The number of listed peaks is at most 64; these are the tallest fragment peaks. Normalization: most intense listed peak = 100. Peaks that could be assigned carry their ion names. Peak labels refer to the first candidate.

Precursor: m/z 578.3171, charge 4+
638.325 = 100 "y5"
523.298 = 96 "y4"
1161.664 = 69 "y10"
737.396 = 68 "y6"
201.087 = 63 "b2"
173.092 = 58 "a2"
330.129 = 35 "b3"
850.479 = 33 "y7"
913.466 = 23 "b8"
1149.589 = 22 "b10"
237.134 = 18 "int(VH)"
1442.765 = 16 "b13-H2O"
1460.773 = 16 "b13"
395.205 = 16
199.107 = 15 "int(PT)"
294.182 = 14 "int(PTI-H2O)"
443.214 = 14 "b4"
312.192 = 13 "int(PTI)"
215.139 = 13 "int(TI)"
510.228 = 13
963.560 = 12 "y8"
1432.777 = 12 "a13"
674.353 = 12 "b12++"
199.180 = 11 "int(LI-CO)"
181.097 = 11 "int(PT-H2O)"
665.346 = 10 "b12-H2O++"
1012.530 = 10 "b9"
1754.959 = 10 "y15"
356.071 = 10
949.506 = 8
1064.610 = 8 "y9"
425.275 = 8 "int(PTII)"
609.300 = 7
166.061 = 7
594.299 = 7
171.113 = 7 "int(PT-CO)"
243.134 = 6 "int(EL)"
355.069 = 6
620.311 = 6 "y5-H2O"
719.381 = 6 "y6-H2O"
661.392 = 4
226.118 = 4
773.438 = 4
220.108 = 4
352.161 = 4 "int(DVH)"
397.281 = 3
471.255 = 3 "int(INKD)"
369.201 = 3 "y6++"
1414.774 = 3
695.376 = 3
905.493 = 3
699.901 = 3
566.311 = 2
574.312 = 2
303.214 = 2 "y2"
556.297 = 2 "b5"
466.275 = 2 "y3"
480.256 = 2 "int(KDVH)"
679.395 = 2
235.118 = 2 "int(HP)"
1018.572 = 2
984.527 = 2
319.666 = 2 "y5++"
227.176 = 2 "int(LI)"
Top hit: AEELINKDVHPTIIVDGYRK
Conf.: 99%
Chemical formula: C103H168N28O32
Calculated mass: 2309.2379 Da
Matched intensity: 88%
Bond coverage: 15 of 19
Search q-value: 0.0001
From protein: Archaeal thermosome (thsA, A0A060HVX6)
Position in protein: 115-134
Species: Nitrososphaera viennensis
Measured neutral mass: 2309.239 Da
Order taken from the database: A1-E2, N6-D8, R19-K20

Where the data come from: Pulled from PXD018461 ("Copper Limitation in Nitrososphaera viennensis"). The sample is from Nitrososphaera viennensis EN76. Conditions of this sample: strain: EN76; material: cells; treatment: copper limitation (TETA chelator); time: 13 days; extract: TRIzol protein extract. The proteins were cleaved with trypsin. Analysis was carried out on Q Exactive Plus. Where isotope peaks gave a fragment's charge, it was converted to its singly charged m/z.